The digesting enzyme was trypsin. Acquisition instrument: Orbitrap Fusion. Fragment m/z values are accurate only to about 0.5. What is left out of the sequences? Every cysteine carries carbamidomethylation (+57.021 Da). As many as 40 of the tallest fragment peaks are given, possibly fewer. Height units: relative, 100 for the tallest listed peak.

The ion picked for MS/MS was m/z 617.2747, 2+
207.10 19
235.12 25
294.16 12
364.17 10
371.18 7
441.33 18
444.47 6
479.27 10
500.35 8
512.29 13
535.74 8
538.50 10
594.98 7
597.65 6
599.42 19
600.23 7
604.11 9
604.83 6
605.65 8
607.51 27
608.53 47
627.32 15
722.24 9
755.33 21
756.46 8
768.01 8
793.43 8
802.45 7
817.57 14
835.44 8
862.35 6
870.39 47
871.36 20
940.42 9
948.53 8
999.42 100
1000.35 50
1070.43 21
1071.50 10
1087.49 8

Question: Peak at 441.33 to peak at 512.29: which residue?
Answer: Spacing 70.96 -> alanine (A), residue mass 71.04.

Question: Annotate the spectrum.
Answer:
294.16 y2+
441.33 y3+
512.29 y4+
627.32 y5+
755.33 y6+
870.39 y7+
999.42 y8+
500.35 y8++
535.74 y9++
235.12 b2+
364.17 b3+
479.27 b4+
722.24 b6+
793.43 b7+
940.42 b8+
1087.49 b9+
207.10 a2+
1070.43 y9+ or b9-NH3+
608.53 prec-H2O++
756.46 y6+ isotope
871.36 y7+ isotope
1000.35 y8+ isotope

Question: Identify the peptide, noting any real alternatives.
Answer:
  YAEDQDAFFK [99%]

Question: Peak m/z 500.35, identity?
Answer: Identity of m/z 500.35: y8++ - the last 8 residues (EDQDAFFK), charge 2+.

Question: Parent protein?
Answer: L-ascorbate peroxidase (KP509_13G046100, A0A8T2THA0), residues 317 to 326.

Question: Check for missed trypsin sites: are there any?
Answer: Zero missed sites.

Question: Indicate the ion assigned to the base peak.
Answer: m/z 999.42 is y8+: the last 8 residues (EDQDAFFK), charge 1+.